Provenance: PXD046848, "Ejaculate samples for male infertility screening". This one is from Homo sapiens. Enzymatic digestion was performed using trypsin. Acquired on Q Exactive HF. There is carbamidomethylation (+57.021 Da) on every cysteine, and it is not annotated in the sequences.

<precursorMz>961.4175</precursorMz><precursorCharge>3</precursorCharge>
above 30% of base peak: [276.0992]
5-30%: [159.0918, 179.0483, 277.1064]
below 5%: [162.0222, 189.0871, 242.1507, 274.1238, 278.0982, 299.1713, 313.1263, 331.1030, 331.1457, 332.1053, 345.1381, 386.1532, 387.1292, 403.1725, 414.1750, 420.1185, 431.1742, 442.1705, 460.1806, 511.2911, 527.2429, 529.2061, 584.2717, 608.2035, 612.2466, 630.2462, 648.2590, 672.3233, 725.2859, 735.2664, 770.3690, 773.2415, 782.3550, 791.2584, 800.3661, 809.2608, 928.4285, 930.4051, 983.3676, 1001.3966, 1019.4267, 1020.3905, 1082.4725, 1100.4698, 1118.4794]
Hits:
  STCSGDSGGPLVCNGVLQGITSWGSEPC, fairly confident, 90%
Modifications: only the fixed ones
Molecular formula: C117H184N34O45S3
Calculated monoisotopic mass: 2881.2317 Da
Intensity explained: 76%
Bonds covered: 8 of 27
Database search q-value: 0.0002
From protein: Prostate-specific antigen (KLK3, P07288)
Residues: 207-234
Precursor neutral mass: 2881.231 Da
Order taken from the database: S1-T2, C3-D6, S7-G9, P10-L11, C13-S22, W23-E26
Explained peaks: [(159.0918, "W immonium"), (179.0483, "y1"), (189.0871, "b2"), (242.1507, "LQ internal"), (276.0992, "y2"), (299.1713, "LQG internal"), (331.1030, "b3-H2O"), (387.1292, "y3-H2O"), (420.1185, "CSGD internal"), (431.1742, "VCNG internal"), (460.1806, "WGSE internal"), (608.2035, "b6"), (735.2664, "y6"), (791.2584, "b9-H2O"), (809.2608, "b9"), (1001.3966, "b11-H2O"), (1019.4267, "b11"), (1100.4698, "b12-H2O"), (1118.4794, "b12")]